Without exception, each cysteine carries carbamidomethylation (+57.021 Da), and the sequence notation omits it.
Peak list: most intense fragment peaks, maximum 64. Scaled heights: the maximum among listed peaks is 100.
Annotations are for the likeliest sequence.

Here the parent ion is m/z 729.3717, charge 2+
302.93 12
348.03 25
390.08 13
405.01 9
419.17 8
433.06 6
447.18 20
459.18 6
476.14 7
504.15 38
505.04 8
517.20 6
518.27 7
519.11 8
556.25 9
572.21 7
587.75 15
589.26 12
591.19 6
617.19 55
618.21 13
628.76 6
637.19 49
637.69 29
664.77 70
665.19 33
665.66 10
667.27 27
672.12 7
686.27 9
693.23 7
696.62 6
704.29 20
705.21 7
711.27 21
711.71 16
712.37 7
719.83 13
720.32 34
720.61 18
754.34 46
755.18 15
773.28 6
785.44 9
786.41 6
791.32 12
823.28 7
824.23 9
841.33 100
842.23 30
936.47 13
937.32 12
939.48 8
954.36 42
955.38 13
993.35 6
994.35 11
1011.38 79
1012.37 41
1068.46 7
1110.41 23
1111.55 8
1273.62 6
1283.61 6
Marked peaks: 302.93: y2, 390.08: y3, 667.27: y5, 754.34: y6, 841.33: y7, 954.36: y8, 1011.38: y9, 1110.41: y10, 1273.62: y11, 637.19: y11++, 348.03: b3, 447.18: b4, 617.19: b6, 704.29: b7, 791.32: b8, 1068.46: b10, 1283.61: b12, 823.28: y7-H2O, 824.23: y7-NH3, 993.35: y9-H2O, 994.35: y9-NH3, 686.27: b7-H2O, 773.28: b8-H2O, 936.47: b9-H2O, 419.17: a4, 476.14: a5, 589.26: a6, 504.15: y4 or b5, 720.32: precursor-H2O++, 618.21: b6 M+1, 705.21: b7 M+1, 755.18: y6 M+1, 842.23: y7 M+1, 955.38: y8 M+1, 1012.37: y9 M+1, 1111.55: y10 M+1
Match: ALYVGISSYNSQR
Match confidence: 99%
Not ruled out: -
Mass error: -1.5 ppm; Matched intensity: 69%; Cleavages seen: 10 of 12; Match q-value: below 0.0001; Observed mass: 1456.729 Da

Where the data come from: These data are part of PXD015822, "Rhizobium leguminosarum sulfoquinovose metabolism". Sample: Rhizobium cf. leguminosarum. Sample conditions: material: whole cell lysate; treatment: sulfoquinovose. The peptides come from proteins digested with trypsin. Setup: LTQ Orbitrap Elite, CID. Fragments were measured at unit resolution, so match them within 0.5 m/z.